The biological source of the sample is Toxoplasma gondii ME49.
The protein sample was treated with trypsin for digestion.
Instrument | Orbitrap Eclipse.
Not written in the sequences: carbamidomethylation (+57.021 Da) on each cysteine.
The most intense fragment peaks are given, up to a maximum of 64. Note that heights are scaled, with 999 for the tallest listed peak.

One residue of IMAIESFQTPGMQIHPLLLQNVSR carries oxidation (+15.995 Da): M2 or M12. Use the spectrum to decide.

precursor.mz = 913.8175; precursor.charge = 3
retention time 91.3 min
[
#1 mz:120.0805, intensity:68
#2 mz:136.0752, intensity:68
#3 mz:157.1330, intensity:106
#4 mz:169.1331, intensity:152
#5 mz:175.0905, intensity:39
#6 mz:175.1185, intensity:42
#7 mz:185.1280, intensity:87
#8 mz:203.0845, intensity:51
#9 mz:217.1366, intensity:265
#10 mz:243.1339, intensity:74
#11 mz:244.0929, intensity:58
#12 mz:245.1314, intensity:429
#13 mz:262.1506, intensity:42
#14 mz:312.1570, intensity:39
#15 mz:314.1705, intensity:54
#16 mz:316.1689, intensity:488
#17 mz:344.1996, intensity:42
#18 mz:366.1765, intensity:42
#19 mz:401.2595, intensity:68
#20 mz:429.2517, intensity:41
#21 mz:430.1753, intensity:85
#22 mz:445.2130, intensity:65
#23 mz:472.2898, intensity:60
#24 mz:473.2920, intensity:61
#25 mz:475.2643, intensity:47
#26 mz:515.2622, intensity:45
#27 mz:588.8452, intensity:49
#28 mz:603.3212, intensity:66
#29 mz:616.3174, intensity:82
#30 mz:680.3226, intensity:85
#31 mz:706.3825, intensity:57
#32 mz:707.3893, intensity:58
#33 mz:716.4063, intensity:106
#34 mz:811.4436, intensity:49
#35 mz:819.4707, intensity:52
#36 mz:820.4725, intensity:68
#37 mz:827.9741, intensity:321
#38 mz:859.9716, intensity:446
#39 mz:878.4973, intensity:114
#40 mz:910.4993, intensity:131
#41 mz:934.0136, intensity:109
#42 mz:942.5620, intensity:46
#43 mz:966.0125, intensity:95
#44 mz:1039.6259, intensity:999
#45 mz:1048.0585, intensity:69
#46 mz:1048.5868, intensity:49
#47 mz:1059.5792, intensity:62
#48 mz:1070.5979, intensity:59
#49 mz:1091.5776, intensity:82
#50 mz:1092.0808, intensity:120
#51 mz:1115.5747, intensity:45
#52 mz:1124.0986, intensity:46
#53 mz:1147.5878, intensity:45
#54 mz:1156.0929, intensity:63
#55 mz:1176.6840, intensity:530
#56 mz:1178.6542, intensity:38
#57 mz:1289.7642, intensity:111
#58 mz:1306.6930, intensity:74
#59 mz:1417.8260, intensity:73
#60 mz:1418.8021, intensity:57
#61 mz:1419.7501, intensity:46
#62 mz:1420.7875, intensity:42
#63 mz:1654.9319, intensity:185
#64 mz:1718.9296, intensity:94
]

M12 is the site: IMAIESFQTPGM(ox)QIHPLLLQNVSR. Take b2 at 245.1314, b3 at 316.1689 and y15^2 at 859.9716: this evidence fits M12 and not M2.

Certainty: almost certain
Assignments: {"120.0805": "immonium F", "157.1330": "internal AI-28", "175.0905": "internal MA-28", "175.1185": "y1", "185.1280": "internal AI", "203.0845": "internal MA", "217.1366": "a2", "243.1339": "internal IE", "245.1314": "b2", "262.1506": "y2", "314.1705": "internal AIE", "316.1689": "b3", "401.2595": "a4", "429.2517": "b4", "430.1753": "internal PGM(ox)Q", "445.2130": "internal MAIE", "475.2643": "y4", "588.8452": "y10^2", "603.3212": "y5", "680.3226": "internal PGM(ox)QIH", "716.4063": "y6", "811.4436": "y14^2", "827.9741": "y15-64^2", "859.9716": "y15^2", "878.4973": "y16-64^2", "910.4993": "y16^2", "966.0125": "y17-17^2", "1039.6259": "y9", "1048.0585": "y18^2", "1059.5792": "y19-64^2", "1091.5776": "y19^2", "1092.0808": "y19^2+i", "1124.0986": "y20-64^2", "1147.5878": "y20-17^2", "1156.0929": "y20^2", "1176.6840": "y10", "1289.7642": "y11", "1417.8260": "y12", "1654.9319": "y15-64", "1718.9296": "y15"}